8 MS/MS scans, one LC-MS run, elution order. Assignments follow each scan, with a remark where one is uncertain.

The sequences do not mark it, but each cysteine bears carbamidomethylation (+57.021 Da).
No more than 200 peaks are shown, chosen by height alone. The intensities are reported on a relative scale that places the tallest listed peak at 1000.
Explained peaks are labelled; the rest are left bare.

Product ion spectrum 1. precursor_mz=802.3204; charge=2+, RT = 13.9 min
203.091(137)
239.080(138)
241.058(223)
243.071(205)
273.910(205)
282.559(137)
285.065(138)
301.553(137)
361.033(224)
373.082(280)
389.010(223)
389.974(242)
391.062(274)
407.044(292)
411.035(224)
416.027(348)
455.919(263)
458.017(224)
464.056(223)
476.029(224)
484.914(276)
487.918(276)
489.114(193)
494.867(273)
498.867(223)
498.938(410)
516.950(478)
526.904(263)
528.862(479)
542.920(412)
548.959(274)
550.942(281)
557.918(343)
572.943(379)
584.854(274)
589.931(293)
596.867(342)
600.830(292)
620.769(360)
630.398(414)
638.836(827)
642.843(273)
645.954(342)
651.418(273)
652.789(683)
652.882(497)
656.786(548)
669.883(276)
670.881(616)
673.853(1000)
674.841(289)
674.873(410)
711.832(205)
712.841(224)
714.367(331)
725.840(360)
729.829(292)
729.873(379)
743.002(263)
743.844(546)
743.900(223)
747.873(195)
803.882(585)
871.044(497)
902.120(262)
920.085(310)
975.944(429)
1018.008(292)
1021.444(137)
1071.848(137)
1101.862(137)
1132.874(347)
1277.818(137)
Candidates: no peptide assigned
Measured neutral mass: 1602.626 Da

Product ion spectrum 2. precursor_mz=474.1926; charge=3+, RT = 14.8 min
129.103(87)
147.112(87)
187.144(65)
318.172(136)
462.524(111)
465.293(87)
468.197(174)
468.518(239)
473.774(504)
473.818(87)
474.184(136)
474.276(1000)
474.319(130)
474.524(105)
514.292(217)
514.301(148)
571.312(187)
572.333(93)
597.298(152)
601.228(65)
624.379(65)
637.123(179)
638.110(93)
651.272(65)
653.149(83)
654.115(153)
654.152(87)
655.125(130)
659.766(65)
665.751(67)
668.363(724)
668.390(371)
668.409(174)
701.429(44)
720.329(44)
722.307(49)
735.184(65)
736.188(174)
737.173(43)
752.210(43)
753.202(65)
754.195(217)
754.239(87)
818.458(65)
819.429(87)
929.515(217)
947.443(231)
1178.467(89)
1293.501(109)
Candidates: unidentified
Measured neutral mass: 1419.556 Da

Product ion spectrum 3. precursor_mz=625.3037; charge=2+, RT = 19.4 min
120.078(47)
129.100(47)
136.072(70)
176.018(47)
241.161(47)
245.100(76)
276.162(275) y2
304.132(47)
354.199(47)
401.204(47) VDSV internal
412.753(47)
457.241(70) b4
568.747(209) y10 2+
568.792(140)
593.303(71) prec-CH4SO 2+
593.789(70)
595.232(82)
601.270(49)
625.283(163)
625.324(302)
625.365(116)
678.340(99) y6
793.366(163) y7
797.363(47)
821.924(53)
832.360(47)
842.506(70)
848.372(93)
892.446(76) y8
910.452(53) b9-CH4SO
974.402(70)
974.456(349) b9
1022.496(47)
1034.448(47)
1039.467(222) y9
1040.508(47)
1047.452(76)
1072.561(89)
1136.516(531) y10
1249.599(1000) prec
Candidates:
1) IPM[+15.9949]VDSVTDTR: 0.99
Formula: C51H88N14O20S
Theoretical neutral mass: 1248.6020 Da
Measured neutral mass: 1248.593 Da

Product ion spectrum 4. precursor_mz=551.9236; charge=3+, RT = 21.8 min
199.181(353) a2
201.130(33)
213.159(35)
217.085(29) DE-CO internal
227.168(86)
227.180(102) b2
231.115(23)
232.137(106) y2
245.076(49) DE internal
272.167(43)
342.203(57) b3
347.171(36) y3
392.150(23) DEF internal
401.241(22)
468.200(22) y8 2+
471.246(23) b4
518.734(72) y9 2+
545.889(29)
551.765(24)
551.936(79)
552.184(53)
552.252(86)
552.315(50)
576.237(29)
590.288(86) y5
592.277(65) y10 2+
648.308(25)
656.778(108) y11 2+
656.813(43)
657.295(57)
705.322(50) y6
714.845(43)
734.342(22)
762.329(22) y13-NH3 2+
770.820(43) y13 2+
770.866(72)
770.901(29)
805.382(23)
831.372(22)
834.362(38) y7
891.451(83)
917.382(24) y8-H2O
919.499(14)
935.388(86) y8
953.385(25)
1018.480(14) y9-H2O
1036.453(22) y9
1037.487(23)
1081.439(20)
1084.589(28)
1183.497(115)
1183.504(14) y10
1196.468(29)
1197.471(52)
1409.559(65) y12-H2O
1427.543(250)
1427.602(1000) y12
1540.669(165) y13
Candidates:
1) LLDEFTTEDDKDGR: 0.99
Formula: C69H108N18O29
Theoretical neutral mass: 1652.7530 Da
Measured neutral mass: 1652.749 Da

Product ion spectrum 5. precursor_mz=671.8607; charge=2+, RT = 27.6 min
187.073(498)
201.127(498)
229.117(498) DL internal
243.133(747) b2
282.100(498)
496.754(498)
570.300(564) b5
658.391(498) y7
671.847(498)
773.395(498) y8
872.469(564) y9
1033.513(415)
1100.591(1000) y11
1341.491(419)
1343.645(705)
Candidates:
1) IEDLVDGALNGVK: 0.90
Formula: C58H99N15O21
Theoretical neutral mass: 1341.7140 Da
Measured neutral mass: 1341.707 Da

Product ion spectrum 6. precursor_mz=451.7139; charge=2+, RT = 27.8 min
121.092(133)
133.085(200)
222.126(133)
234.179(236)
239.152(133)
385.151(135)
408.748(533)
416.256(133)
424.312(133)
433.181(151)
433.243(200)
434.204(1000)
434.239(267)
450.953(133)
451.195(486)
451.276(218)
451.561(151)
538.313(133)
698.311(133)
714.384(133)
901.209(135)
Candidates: not identified
Measured neutral mass: 901.413 Da

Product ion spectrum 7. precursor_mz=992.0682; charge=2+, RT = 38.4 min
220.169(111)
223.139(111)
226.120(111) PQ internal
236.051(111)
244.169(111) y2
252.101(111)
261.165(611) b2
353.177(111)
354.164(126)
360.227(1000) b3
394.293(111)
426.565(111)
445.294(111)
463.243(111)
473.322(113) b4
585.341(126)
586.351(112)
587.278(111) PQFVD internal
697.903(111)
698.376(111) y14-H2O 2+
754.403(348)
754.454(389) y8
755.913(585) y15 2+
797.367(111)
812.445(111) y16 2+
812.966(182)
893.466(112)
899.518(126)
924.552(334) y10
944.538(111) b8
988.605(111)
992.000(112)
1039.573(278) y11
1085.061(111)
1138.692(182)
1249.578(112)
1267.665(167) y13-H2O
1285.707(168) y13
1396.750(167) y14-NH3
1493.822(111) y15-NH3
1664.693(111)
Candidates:
1) FIVLPQFVDGLPATGLAPK: 0.90
Formula: C96H151N21O24
Theoretical neutral mass: 1982.1241 Da
Measured neutral mass: 1982.122 Da

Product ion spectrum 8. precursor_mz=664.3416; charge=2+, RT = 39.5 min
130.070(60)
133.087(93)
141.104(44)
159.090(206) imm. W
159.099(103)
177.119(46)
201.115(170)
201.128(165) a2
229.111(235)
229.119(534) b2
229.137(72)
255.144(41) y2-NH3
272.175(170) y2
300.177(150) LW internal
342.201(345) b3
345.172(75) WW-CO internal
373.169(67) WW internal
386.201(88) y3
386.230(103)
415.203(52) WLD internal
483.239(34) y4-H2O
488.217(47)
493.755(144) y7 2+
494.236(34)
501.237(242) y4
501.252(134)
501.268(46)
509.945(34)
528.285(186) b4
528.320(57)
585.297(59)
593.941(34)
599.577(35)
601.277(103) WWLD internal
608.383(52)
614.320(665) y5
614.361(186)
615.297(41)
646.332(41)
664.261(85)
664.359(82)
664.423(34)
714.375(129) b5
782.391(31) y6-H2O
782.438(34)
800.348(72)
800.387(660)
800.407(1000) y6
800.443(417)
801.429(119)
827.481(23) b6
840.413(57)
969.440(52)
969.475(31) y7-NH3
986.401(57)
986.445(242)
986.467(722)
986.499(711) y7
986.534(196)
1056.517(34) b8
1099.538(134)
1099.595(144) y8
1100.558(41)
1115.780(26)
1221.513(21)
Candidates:
1) DLLWWLDNPR: 0.99
Formula: C63H90N16O16
Theoretical neutral mass: 1326.6721 Da
Measured neutral mass: 1326.669 Da

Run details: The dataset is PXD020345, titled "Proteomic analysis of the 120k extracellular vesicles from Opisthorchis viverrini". This one is from Opisthorchis viverrini. Recorded for this sample: material: 120k extracellular vesicles from adult worm excretory/secretory products; medium: RPMI 1640 with 1% glucose; extract: intravesicular cargo proteins (sonication release); fraction: gel slice 2. Cleaved with trypsin. Spectra were acquired on TripleTOF 6600.